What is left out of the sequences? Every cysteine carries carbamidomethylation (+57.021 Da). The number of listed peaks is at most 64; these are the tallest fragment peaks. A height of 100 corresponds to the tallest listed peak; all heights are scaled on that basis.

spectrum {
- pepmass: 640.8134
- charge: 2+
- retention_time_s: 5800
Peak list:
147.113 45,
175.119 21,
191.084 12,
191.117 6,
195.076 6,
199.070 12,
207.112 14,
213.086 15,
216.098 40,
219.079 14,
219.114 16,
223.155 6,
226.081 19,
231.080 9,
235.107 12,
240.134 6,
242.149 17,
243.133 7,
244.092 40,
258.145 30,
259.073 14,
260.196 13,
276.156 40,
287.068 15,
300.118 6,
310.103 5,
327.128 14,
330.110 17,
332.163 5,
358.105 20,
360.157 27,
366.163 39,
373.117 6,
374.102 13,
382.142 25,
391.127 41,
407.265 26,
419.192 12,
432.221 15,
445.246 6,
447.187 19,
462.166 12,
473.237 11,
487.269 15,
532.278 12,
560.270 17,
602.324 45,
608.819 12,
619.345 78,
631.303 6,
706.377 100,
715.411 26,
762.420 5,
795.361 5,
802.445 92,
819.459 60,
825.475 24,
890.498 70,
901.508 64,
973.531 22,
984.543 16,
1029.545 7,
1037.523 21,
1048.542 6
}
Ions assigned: 147.113: y1, 191.084: internal M[Oxidation]A-CO, 213.086: internal PD, 216.098: a2, 219.079: internal M[Oxidation]A, 226.081: b2-H2O, 244.092: b2, 260.196: y2, 300.118: internal SPD, 327.128: b3-CH4SO, 332.163: internal M[Oxidation]AL, 360.157: internal PDF, 373.117: b3-H2O, 374.102: b3-NH3, 391.127: b3, 407.265: y3, 447.187: internal SPDF, 462.166: b4, 473.237: internal PDFI, 602.324: y5-NH3, 619.345: y5, 706.377: y6, 819.459: y7, 890.498: y8, 973.531: y9-CH4SO
Sequence: NEM[Oxidation]ALSPDFIK - 99%
Modifications: oxidation on M3
Share of listed intensity explained: 52%
Cleavages seen: 8 of 10

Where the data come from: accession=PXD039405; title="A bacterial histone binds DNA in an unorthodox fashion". Digest: trypsin. MS2 fragmentation method: HCD.